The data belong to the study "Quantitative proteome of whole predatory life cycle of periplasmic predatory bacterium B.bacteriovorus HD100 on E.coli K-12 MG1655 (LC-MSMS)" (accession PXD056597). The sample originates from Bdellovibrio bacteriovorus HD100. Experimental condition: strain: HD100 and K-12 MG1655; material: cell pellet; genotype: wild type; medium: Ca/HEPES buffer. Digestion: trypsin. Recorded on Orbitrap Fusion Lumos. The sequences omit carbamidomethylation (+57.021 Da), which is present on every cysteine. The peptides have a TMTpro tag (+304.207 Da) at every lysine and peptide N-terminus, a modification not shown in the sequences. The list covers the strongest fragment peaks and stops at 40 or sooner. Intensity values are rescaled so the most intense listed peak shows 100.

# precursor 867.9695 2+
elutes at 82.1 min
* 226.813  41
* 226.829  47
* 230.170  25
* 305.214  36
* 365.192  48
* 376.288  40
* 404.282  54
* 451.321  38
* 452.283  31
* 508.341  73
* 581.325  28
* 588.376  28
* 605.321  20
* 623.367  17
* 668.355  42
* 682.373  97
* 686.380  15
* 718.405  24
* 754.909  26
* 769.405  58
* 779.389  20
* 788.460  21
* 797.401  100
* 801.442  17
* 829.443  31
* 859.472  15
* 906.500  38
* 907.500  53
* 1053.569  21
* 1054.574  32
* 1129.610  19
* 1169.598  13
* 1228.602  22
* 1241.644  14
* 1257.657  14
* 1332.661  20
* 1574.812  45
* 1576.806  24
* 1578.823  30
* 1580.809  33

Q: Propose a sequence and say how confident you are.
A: VYDFPWDGK - 0.99

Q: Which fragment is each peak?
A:
305.214	whole tag
376.288	a1
404.282	b1
451.321	y1
508.341	y2
623.367	y3
682.373	b3
801.442	a4
829.443	b4
906.500	y5
1053.569	y6